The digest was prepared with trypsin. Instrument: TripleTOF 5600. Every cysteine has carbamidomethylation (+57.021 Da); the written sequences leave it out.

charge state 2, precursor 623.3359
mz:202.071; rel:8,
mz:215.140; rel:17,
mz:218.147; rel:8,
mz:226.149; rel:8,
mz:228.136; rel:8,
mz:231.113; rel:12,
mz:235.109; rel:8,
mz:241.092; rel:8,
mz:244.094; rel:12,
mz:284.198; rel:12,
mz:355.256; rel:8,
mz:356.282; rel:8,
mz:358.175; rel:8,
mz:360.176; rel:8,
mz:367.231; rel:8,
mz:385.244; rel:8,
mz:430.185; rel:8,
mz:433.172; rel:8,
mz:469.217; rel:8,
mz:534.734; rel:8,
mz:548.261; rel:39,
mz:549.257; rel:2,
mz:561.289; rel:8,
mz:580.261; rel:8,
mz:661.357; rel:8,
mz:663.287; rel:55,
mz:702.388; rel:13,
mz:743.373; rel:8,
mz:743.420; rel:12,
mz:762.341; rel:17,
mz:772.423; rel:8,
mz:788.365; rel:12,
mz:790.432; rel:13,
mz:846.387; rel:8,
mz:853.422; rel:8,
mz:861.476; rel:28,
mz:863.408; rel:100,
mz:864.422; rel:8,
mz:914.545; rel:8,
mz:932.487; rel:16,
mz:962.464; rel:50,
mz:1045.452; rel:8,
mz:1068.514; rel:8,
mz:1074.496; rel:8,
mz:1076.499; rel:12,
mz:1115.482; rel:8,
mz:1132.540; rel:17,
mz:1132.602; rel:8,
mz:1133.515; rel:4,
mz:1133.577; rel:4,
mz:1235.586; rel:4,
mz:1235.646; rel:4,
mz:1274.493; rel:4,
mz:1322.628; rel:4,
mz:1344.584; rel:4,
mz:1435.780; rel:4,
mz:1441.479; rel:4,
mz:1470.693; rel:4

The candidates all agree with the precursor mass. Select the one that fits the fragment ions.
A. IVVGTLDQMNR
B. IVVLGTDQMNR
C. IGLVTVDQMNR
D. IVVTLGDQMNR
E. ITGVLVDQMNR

C, which is IGLVTVDQMNR. The number of matched b and y ions is 2 for A, 2 for B, 6 for C, 2 for D and 4 for E.

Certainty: 99%
Peak identities: 548.261: y4 | 663.287: y5 +D | 762.341: y6 +V | 863.408: y7 +T | 962.464: y8 +V | 284.198: b3 +IGL | 846.387: y7-17